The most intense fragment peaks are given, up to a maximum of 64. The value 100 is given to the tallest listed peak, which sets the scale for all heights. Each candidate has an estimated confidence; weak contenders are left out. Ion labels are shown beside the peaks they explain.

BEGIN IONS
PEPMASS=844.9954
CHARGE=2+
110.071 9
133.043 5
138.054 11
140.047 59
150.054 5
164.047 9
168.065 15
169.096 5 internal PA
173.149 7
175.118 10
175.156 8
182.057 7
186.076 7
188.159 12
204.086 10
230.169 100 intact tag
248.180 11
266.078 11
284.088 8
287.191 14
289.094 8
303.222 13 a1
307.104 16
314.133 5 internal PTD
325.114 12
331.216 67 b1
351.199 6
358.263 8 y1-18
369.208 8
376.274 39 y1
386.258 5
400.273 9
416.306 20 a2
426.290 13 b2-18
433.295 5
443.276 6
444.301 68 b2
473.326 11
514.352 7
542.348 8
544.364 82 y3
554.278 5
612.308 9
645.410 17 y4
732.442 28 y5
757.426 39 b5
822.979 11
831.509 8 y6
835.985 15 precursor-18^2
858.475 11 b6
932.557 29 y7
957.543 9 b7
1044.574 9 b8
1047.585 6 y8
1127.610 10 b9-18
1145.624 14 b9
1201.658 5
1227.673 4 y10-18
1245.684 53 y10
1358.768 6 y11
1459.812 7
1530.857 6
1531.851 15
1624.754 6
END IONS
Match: [TMT6plex]-TLPTDTVSTPAK[TMT6plex]
Confidence in the match: 0.99
Chemical formula: C69[13C]8H131N15[15N]2O24; Mass error: +0.0 ppm; Share of listed intensity explained: 64%; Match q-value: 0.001; Protein match: Laminin subunit gamma-1 (NEMVEDRAFT_v1g119462, A7SIF3); Protein positions: 1435-1446; Cleavage: one end was not made by the enzyme; Stretches of unproven order: P3-T4, P10-A11

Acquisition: Organism(s): Nematostella vectensis. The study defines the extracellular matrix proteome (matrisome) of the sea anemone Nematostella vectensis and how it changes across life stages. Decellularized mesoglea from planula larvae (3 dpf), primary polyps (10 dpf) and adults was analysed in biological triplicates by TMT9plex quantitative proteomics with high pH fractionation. Conditions of this sample: material: decellularized mesoglea (extracellular matrix). Digest: trypsin. These spectra were measured on Q Exactive.